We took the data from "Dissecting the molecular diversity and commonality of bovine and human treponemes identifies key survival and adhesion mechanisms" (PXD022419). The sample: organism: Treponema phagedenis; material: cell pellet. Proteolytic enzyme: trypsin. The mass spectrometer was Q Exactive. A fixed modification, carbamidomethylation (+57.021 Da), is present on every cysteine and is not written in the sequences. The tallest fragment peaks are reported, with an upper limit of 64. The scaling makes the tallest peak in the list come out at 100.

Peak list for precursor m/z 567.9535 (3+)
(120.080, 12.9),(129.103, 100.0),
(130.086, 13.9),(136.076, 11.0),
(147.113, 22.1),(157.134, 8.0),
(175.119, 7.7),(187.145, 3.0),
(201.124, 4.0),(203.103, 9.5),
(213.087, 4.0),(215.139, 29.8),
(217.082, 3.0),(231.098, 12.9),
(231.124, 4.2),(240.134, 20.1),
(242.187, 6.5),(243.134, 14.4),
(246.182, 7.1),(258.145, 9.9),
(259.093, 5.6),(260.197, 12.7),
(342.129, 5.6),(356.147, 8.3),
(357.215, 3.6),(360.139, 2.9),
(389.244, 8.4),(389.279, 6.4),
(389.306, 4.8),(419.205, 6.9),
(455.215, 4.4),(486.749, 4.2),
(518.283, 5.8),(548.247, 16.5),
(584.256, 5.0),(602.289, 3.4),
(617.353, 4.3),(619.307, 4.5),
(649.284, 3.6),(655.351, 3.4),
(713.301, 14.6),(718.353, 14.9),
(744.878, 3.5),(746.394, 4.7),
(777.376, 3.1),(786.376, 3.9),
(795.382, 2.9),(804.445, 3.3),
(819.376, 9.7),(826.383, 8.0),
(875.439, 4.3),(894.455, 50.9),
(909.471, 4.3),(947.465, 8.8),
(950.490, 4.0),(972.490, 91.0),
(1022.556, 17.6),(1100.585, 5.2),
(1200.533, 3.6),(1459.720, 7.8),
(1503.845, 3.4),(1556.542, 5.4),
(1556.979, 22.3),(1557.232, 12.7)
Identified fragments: {"y(1) +K": 147.11, "y(2) +L": 260.20, "y(3) +E": 389.24, "y(4) +E": 518.28, "y(5) +V": 617.35, "y(6) +E": 746.39, "y(7) +E": 875.44, "y(8) +P": 972.49, "y(8)++": 486.75, "y(9) +K": 1100.59, "y(12) +TEE": 1459.72, "b(2) +IE": 243.13, "y(1)-H2O": 129.10, "y(1)-NH3": 130.09, "y(2)-H2O": 242.19, "y(13)-NH3++": 786.38, "b(4)-H2O": 455.22, "b(5)-H2O": 584.26, "a(2)": 215.14, "internal ETE-H2O": 342.13, "internal PEE": 356.15, "internal ETE": 360.14, "internal PEEVEE": 713.30}
Top candidate: IETEEKPEEVEELK (confidence 99%)
Mods: none | Molecular formula: C73H120N16O30 | Precursor error: +1.8 ppm | Backbone bonds with an ion: 10 of 13 | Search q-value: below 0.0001 | Precursor neutral mass: 1700.839 Da | Order not fixed by the main ion series: I1-E2, T3-E5